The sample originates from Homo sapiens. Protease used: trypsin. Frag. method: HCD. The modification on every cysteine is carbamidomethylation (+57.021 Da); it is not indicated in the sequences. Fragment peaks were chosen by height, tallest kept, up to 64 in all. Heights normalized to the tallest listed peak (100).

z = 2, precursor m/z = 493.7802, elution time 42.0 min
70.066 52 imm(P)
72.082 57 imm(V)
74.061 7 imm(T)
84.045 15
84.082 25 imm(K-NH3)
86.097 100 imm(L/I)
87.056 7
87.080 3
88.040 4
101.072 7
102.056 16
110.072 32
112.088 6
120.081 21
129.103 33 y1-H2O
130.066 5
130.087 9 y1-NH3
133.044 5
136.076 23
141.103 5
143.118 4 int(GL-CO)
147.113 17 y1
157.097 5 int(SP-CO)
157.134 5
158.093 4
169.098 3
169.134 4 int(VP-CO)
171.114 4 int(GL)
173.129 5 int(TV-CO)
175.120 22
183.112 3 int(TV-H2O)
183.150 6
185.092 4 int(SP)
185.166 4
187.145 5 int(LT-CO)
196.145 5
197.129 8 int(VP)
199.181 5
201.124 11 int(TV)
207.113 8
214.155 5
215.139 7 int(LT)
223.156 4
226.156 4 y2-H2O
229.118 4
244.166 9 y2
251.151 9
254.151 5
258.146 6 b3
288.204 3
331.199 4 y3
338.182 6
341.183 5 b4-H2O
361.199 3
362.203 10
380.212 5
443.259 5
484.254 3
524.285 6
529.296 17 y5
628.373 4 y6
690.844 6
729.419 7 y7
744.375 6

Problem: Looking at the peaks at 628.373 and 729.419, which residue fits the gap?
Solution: The difference is 101.046, which corresponds to threonine (T), residue mass 101.048.

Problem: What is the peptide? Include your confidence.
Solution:
1. SGLTVPTSPK, 0.99

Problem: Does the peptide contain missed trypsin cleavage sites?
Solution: Zero missed sites.